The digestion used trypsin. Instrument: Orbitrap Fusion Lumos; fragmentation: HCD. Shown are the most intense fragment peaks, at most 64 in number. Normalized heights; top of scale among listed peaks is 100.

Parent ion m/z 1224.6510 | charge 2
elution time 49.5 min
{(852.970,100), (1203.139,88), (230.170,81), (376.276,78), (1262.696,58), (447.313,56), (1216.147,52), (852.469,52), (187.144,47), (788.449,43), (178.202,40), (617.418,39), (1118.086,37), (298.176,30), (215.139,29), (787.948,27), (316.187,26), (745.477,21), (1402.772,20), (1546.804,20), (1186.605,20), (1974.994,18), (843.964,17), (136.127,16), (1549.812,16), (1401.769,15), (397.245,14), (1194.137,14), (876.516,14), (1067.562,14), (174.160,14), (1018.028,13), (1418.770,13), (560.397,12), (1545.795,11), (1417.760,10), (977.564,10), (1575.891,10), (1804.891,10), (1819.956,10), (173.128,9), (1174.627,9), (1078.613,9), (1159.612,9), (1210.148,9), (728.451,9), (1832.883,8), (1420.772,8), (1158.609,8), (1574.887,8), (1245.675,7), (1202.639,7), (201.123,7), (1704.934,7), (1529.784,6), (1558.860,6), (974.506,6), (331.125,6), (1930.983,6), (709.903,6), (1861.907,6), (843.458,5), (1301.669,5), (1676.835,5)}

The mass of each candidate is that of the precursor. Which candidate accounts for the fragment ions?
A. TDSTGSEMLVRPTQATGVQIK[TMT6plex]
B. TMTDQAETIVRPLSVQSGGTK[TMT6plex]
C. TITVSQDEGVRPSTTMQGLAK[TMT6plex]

Option C. Matching b and y ions: 2 for A, 1 for B and 16 for C.

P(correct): 99%
Ions assigned:
ion	m/z
internal-TV-CO	173.128
a2	187.144
internal-TV	201.123
b2	215.139
tag ion	230.170
b3-H2O	298.176
b3	316.187
internal-SQD	331.125
y1	376.276
b4-H2O	397.245
y2	447.313
y3	560.397
y4	617.418
y11++	709.903
y5-NH3	728.451
y5	745.477
y13++	787.948
y13++ M+1	788.449
y14-H2O++	843.458
y14-NH3++	843.964
y14++	852.469
y14++ M+1	852.970
y6	876.516
y7	977.564
y8	1078.613
a11	1158.609
a11 M+1	1159.612
b11	1186.605
parent-NH3++	1216.147
y10-NH3	1245.675
y10	1262.696
y11-NH3	1401.769
y11-NH3 M+1	1402.772
y13	1574.887
y13 M+1	1575.891